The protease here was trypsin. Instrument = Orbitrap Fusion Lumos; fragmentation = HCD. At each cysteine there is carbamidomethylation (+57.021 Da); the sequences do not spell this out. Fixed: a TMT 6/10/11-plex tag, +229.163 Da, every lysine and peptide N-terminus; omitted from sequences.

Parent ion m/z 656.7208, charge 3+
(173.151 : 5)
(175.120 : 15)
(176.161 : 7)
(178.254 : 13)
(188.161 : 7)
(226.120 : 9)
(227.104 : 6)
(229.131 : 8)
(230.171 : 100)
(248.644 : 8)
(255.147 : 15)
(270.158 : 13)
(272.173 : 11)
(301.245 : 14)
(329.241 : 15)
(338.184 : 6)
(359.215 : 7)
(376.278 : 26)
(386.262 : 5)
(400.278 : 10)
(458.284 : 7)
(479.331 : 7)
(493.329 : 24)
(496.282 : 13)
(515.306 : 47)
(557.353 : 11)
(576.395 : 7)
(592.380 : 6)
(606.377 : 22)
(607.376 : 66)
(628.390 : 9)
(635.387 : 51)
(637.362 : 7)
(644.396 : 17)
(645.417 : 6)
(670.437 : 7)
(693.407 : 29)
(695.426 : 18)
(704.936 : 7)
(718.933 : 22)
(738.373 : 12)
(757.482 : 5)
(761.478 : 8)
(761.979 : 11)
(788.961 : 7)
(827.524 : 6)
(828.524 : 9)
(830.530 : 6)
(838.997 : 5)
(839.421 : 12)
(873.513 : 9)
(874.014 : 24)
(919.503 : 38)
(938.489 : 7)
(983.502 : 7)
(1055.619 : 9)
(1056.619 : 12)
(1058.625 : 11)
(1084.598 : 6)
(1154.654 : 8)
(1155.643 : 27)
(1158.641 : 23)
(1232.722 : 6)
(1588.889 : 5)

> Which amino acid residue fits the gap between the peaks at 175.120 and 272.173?
Gap of 97.053 observed, consistent with residue mass 97.053 for proline (P).

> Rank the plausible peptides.
VADLKPEPQIM[Oxidation]PR
Probability: 0.98
Also possible: n/a

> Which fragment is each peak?
175.120	y1
230.171	intact tag
255.147	y2-NH3
272.173	y2
301.245	a1
329.241	b1
400.278	b2
493.329	b5++
515.306	b3
606.377	b7++
628.390	b4
635.387	parent-CH4SO+++
693.407	y6-CH4SO
718.933	b9++
919.503	y8-CH4SO
983.502	y8

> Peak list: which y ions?
y1, y2 and y8.

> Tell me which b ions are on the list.
b1, b2, b3, b4, b5, b7 and b9.

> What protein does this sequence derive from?
FAD dependent oxidoreductase (Dhaf_0834, B8FX11), residues 76 to 88.

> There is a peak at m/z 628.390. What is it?
Ion b4 is the peak at m/z 628.390: the first 4 residues (VADL), charge 1+.